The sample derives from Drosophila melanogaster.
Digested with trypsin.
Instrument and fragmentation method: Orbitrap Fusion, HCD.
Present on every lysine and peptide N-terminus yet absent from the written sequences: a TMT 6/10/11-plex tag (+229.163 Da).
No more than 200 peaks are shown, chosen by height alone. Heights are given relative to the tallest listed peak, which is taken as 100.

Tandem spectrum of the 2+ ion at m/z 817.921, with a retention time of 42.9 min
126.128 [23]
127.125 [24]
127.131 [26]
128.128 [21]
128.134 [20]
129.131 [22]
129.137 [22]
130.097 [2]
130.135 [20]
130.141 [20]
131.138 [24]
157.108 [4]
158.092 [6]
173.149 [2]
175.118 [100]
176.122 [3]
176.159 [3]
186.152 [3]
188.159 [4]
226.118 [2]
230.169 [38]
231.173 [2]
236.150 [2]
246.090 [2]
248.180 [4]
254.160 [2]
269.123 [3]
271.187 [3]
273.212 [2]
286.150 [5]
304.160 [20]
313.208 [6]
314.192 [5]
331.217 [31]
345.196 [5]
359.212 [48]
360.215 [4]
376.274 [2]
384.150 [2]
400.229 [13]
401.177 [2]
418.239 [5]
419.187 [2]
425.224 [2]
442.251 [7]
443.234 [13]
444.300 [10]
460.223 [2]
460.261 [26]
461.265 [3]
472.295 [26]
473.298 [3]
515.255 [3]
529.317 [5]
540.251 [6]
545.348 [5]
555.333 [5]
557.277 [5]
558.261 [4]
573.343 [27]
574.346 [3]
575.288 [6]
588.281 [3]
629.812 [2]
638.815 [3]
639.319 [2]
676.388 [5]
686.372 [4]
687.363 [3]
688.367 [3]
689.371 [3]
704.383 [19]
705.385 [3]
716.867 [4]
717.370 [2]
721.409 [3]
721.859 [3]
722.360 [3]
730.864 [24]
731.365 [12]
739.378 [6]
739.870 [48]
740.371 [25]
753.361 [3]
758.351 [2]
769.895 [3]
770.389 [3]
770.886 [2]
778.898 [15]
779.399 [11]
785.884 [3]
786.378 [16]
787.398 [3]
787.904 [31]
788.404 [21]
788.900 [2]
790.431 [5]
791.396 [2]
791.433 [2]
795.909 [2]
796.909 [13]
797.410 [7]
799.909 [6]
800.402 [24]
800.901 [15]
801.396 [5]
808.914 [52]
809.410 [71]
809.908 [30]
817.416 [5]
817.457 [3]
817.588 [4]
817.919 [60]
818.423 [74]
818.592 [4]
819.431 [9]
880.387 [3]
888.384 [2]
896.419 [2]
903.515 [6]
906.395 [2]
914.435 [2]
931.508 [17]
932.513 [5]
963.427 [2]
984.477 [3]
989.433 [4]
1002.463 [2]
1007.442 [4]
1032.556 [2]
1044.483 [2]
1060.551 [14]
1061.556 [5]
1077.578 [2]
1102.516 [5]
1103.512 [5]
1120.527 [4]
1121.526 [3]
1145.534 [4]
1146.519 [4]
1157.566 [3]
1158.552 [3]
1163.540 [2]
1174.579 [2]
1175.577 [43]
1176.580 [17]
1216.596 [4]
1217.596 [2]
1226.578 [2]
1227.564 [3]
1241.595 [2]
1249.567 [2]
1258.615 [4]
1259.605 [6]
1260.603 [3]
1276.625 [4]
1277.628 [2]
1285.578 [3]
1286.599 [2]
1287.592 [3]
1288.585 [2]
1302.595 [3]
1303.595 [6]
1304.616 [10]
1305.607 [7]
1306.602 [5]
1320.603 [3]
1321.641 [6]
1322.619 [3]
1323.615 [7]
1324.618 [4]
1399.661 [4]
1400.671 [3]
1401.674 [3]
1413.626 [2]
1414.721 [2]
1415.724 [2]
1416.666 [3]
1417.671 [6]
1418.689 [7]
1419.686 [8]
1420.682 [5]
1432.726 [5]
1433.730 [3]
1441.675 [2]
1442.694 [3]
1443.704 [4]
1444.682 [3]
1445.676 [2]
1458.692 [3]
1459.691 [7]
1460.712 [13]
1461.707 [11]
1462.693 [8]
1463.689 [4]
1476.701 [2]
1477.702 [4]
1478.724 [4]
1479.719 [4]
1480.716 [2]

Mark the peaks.
y1 +R (175.118) | y2 +R (331.217) | y3 +E (460.261) | y4 +D (575.288) | y9 (1163.540) | y10 +L (1276.625) | y10++ (638.815) | b1 +E (359.212) | b2 +L (472.295) | b3 +T (573.343) | b4 +M (704.383) | b6 +NI (931.508) | b7 +E (1060.551) | b8 +D (1175.577) | b9 +E (1304.616) | b10 +R (1460.712) | b10++ (730.864) | y1-H2O (157.108) | y1-NH3 (158.092) | y2-H2O (313.208) | y2-NH3 (314.192) | y3-H2O (442.251) | y3-NH3 (443.234) | y4-H2O (557.277) | y4-NH3 (558.261) | y7-NH3 (914.435) | y8-H2O (1044.483) | y9-H2O (1145.534) | y9-NH3 (1146.519) | y10-H2O (1258.615) | y10-NH3 (1259.605) | y10-H2O++ (629.812) | b3-H2O (555.333) | b4-H2O (686.372) | b8-H2O (1157.566) | b8-NH3 (1158.552) | b9-H2O (1286.599) | b9-NH3 (1287.592) | b10-NH3 (1443.704) | b10-H2O++ (721.859) | a2 (444.300) | a3 (545.348) | a4 (676.388) | a6 (903.515) | a7 (1032.556) | a10 (1432.726) | p-H2O++ (808.914) | p-NH3++ (809.410) | p++ (817.919) | int. MN (246.090) | int. ER (286.150) | int. DER (401.177) | int. LTMN (460.223) | intact tag (230.169) | reporter ion (126.128) | reporter ion (127.125) | reporter ion (127.131) | reporter ion (128.128) | reporter ion (128.134) | reporter ion (129.131) | reporter ion (129.137) | reporter ion (130.135) | reporter ion (130.141) | reporter ion (131.138) | y1 iso1 (176.122) | intact tag iso1 (231.173) | b1 iso1 (360.215) | y3 iso1 (461.265) | b2 iso1 (473.298) | b3 iso1 (574.346) | y10++ iso1 (639.319) | b4 iso1 (705.385) | b10-H2O++ iso1 (722.360) | b10++ iso1 (731.365) | p-NH3++ iso1 (809.908) | p++ iso1 (818.423) | b6 iso1 (932.513) | b7 iso1 (1061.556) | b8 iso1 (1176.580) | y10-NH3 iso1 (1260.603) | y10 iso1 (1277.628) | b9-NH3 iso1 (1288.585) | a10 iso1 (1433.730) | b10 iso1 (1461.707)

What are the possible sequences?
ELTMNIEDERR (99%)

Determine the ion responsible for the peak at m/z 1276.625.
The peak at m/z 1276.625 comes from y10, that is, the last 10 residues (LTMNIEDERR), charge 1+.

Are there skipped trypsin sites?
The peptide has 1, after R10.

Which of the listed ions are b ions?
b1, b2, b3, b4, b6, b7, b8, b9 and b10.